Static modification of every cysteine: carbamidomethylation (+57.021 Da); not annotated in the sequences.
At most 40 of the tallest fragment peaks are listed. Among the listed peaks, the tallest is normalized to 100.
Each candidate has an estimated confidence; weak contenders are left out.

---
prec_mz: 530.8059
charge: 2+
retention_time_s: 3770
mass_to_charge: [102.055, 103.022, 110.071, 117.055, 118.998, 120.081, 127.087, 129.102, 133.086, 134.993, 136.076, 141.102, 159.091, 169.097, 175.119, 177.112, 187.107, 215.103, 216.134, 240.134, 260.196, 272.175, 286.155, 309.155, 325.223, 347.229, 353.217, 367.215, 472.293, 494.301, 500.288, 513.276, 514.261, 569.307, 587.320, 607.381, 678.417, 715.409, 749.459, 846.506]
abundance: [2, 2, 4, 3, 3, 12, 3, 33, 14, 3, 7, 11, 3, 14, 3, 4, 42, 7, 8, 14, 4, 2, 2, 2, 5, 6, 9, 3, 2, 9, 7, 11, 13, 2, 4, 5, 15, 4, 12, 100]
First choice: DVPAALFSKL (very high)
Chemical formula: C50H81N11O14
Theoretical neutral mass: 1059.5964 Da
Bond coverage: 7 of 9
From protein: Peptide YY (Pyy, Q9EPS2)
Protein positions: 68-77
Species: Mus musculus
Measured neutral mass: 1059.597 Da
Specificity: one end was not made by the enzyme
Identified fragments:
846.51 y8+
187.11 a2+
678.42 y6+
240.13 PAA internal
169.10 PA internal
749.46 y7+
120.08 immonium F
141.10 PA-CO internal
494.30 y4+
353.22 PAAL internal
216.13 SK internal
500.29 PAALF internal
215.10 b2+
347.23 y3+
607.38 y5+
587.32 PAALFS internal
260.20 y2+

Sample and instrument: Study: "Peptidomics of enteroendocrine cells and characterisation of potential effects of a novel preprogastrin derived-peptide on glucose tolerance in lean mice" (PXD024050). Origin (species): Mus musculus. Protein cleavage by trypsin. MS instrument: Q Exactive.